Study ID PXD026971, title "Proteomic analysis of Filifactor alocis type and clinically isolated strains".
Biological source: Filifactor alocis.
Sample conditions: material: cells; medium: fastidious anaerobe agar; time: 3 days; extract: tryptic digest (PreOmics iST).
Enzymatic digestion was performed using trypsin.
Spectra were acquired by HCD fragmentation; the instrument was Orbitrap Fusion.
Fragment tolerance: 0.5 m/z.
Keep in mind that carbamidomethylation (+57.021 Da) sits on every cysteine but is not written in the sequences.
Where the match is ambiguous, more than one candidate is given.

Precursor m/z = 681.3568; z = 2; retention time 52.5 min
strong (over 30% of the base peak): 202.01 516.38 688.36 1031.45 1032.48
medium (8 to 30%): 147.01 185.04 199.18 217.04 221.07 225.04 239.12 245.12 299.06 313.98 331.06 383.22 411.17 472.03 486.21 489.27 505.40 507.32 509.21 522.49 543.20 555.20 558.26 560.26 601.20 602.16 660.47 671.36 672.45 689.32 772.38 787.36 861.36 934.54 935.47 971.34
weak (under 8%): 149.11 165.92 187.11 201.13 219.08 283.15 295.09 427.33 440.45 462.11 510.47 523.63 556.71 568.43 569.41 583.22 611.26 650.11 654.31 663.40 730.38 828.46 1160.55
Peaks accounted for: 147.01 y1, 489.27 y4, 560.26 y5, 688.36 y6, 787.36 y7, 934.54 y8, 1031.45 y9, 516.38 y9^2+, 1160.55 y10, 202.01 b2, 331.06 b3, 543.20 y5-17, 185.04 b2-17, 313.98 b3-17, 411.17 b4-17, 558.26 b5-17, 689.32 y6 iso1, 935.47 y8 iso1, 1032.48 y9 iso1
What it could be: {"SNEPFVQAQTLK": 0.99}
Monoisotopic mass: 1360.6987 Da
Explained intensity: 57%
Cleavages seen: 8 of 11
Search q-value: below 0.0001
Source protein: Flavoprotein family protein (HMPREF0389_01289, D6GT51)
Residues: 198-209
Organism: Filifactor alocis